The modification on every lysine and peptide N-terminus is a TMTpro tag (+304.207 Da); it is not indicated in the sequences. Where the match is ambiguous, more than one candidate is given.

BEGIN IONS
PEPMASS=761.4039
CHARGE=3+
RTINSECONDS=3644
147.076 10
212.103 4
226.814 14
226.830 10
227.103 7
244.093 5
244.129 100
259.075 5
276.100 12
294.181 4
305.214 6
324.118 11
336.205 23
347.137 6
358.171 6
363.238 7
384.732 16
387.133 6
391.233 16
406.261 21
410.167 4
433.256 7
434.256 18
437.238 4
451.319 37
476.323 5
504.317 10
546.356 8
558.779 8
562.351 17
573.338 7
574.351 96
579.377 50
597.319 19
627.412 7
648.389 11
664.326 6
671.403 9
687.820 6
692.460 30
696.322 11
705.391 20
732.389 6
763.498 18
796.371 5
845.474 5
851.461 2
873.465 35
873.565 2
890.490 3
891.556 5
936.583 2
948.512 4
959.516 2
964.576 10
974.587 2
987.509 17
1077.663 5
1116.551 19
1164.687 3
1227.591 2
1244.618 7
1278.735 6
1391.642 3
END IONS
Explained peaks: 451.32 y1 +K, 579.38 y2 +Q, 692.46 y3 +I, 763.50 y4 +A, 891.56 y5 +Q, 434.26 b1 +E, 597.32 b2 +Y, 873.47 b4 +YL, 987.51 b5 +N, 1116.55 b6 +E, 1244.62 b7 +Q, 1391.64 b8 +M[Oxidation], 562.35 y2-NH3, 974.59 y6-CH4SO, 1227.59 b7-NH3, 406.26 a1, 732.39 a3, 845.47 a4, 959.52 a5, 347.14 int M[Oxidation]QA, 305.21 whole tag
Peptide call: EYYLNEQM[Oxidation]QAIQK (0.99)
Modified residues: oxidation on M8; Formula: C89[13C]14H162N20[15N]4O31S; Error: -0.5 ppm; Bond coverage: 11 of 12; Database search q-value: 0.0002; Neutral mass: 2281.190 Da; Order taken from the database: Y3-L4
Probably co-isolated: TPAPPPVLSNPQ (2+), giving 147.08 y1, 244.13 y2, 358.17 y3, 574.35 b3, 671.40 b4, 851.46 y8, 948.51 y9, 964.58 b7, 1077.66 b8, 1164.69 b9, 1278.74 b10

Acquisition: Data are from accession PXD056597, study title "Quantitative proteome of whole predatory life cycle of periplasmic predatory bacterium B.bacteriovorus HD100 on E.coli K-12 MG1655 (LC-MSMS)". Sample: Bdellovibrio bacteriovorus HD100. The sample: strain: HD100 and K-12 MG1655; material: cell pellet; genotype: wild type; medium: Ca/HEPES buffer. Proteolytic enzyme: trypsin. The peptides were measured on Orbitrap Fusion Lumos.